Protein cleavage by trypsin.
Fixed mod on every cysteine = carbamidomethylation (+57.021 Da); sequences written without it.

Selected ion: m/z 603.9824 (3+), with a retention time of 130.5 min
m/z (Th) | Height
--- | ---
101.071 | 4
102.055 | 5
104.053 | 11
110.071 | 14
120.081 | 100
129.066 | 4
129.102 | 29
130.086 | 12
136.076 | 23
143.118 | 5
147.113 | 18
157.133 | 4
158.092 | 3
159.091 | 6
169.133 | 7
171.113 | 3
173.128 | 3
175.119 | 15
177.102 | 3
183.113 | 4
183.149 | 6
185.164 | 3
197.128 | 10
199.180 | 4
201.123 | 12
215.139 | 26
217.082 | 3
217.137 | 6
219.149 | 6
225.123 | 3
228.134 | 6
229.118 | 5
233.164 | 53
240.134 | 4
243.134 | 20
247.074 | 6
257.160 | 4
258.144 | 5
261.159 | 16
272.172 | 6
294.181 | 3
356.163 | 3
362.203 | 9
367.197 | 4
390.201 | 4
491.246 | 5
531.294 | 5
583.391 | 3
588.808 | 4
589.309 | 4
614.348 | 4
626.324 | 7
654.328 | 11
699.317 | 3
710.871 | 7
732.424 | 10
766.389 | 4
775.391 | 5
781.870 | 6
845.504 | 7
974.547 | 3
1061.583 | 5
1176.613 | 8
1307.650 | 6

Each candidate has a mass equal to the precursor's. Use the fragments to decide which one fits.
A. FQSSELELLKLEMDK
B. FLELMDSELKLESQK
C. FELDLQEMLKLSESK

B; FLELMDSELKLESQK.

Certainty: 99%
Fragment assignments:
101.071,imm Q
102.055,imm E
104.053,imm M
120.081,imm F
129.102,y1-H2O
130.086,y1-NH3
147.113,y1
215.139,int(LE-CO)
217.082,int(SE)
225.123,int(LE-H2O)
233.164,a2
243.134,int(LE)
247.074,int(MD)
257.160,y2-H2O
258.144,y2-NH3
261.159,b2
362.203,y3
390.201,b3
491.246,y4
531.294,y9++
588.808,y10++
589.309,y10++ 13C
654.328,y11++
710.871,y12++
732.424,y6
766.389,y13-H2O++
775.391,y13++
845.504,y7
974.547,y8
1061.583,y9
1176.613,y10
1307.650,y11